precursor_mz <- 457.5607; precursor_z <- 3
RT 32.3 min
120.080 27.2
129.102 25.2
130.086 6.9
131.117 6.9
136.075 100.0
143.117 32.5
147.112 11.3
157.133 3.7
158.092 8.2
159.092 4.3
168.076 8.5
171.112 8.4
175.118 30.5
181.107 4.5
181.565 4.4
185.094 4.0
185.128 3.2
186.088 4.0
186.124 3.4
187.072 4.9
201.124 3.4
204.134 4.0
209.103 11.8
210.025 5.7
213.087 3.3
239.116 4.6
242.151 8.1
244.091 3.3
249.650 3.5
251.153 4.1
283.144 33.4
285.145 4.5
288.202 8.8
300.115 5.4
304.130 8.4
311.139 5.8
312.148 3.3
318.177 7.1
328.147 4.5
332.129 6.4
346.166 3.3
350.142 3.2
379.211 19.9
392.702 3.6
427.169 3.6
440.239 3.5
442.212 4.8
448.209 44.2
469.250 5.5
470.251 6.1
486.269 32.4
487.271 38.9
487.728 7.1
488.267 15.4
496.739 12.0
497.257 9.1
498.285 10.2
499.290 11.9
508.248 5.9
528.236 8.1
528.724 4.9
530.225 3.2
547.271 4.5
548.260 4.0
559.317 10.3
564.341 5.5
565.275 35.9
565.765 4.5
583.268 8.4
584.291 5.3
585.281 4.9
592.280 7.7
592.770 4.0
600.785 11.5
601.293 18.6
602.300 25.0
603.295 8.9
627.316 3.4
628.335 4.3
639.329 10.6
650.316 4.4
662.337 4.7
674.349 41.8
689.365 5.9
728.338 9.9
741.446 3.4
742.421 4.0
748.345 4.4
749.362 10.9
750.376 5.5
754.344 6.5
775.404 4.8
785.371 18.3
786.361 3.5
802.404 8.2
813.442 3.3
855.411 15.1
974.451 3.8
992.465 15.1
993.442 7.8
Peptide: AVAHHTDCTFIR
Match confidence: secure
Other contenders: none
Mass error: +3.0 ppm
Explained intensity: 26%
Bond coverage: 9 of 11
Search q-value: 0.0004
Protein match: 26S proteasome regulatory subunit 8 (PSMC5, P62195)
Protein positions: 202-213
Measured neutral mass: 1369.660 Da
Assignments:
- y9(2+), 565.275
- a2, 143.117
- y1, 175.118
- immonium F, 120.080
- b4, 379.211
- y7, 855.411
- y8, 992.465
- y8(2+), 496.739
- y10(2+), 600.785
- y5, 639.329
- y2, 288.202
- b2, 171.112
- y1-NH3, 158.092
- b3, 242.151
- y10-NH3(2+), 592.280
- y8-H2O(2+), 487.728
- y6, 754.344
- y11(2+), 650.316
- y8-H2O, 974.451
- int. AHH, 346.166

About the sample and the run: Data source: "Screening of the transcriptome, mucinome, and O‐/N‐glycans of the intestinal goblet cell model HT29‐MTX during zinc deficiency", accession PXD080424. The sample was obtained from Homo sapiens. The proteins had been digested by trypsin. Instrument and fragmentation method: Orbitrap Eclipse, HCD.